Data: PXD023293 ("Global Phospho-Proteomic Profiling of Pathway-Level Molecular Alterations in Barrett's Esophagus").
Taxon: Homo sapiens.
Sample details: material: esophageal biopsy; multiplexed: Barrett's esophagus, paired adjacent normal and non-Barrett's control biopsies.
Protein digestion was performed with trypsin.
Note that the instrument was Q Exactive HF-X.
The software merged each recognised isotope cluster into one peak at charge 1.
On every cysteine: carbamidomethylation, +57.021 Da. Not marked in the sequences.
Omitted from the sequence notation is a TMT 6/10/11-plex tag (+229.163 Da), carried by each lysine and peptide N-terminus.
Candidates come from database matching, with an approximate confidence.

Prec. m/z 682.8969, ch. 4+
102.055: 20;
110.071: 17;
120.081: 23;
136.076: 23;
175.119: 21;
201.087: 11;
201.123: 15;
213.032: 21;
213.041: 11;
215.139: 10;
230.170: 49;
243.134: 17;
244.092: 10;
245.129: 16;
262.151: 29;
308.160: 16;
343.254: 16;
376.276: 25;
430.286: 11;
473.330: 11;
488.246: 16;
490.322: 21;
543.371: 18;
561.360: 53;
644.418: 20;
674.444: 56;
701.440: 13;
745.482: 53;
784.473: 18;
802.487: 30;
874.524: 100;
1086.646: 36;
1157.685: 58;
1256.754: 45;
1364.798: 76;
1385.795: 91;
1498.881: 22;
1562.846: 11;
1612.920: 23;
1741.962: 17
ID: LFALAELENIEVAGAKIPESR
Confidence: secure, 99%
Chemical formula: C118[13C]8H208N28[15N]2O36
Protein: Serine/threonine-protein kinase MRCK gamma (CDC42BPG, Q6DT37)
Protein positions: 1157-1177
Species: Homo sapiens
Neutral mass: 2727.558 Da
Order not fixed by the main ion series: G14-I17, P18-E19
Peak labels: 102.055 [Imm-E]; 120.081 [Imm-F]; 175.119 [y1]; 201.087 [AE internal]; 215.139 [EL-CO internal]; 230.170 [tag ion]; 243.134 [EL internal]; 244.092 [EN internal]; 262.151 [y2]; 343.254 [b1]; 488.246 [y4]; 490.322 [b2]; 561.360 [b3]; 674.444 [b4]; 745.482 [b5]; 874.524 [b6]; 1086.646 [y8]; 1157.685 [y9]; 1256.754 [y10]; 1385.795 [y11]; 1498.881 [y12]; 1612.920 [y13]; 1741.962 [y14]